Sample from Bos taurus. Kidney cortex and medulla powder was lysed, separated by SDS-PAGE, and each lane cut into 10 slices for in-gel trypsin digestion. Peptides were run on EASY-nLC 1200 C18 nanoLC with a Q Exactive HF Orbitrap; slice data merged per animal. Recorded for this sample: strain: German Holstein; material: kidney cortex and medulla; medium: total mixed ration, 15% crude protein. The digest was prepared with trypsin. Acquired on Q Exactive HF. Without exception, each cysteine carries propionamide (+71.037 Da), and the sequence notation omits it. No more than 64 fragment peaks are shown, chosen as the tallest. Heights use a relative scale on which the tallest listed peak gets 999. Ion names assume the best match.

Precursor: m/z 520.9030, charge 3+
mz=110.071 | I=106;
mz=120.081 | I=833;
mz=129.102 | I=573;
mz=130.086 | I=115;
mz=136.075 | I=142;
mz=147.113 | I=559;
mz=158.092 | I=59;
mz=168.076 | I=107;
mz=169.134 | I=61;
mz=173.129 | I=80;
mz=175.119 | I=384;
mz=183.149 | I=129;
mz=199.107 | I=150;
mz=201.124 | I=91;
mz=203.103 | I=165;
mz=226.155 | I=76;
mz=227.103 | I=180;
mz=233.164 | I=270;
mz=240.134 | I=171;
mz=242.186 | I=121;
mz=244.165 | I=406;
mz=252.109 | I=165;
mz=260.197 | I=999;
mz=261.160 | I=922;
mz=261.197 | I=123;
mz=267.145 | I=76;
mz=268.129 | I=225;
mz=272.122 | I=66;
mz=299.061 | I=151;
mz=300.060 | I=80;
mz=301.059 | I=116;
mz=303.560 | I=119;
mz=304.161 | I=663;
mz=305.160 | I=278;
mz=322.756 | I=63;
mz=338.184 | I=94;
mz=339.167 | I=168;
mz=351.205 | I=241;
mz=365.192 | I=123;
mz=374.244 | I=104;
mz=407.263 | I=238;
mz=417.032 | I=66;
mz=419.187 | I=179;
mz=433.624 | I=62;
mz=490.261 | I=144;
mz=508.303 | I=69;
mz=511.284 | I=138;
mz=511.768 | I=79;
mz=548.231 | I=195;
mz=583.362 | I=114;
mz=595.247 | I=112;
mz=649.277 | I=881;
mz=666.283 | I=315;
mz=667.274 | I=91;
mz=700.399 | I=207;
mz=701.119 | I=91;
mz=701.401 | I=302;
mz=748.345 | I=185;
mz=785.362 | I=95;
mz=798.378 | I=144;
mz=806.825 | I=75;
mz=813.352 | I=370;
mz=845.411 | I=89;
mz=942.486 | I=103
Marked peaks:
110.07  immonium H
120.08  immonium F
158.09  y1-NH3
175.12  y1
252.11  b3
304.16  y2
365.19  b4
419.19  y3
548.23  y4
595.25  b6
649.28  y5
666.28  b7
748.35  y6
785.36  a8
813.35  b8
Suggested sequence: GGHIN[Deamidated]DAFVTEDER
Confidence: 0.95
Other contenders: none found
PTMs: deamidation on N5; Explained intensity: 34%; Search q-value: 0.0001; Organism: Bos taurus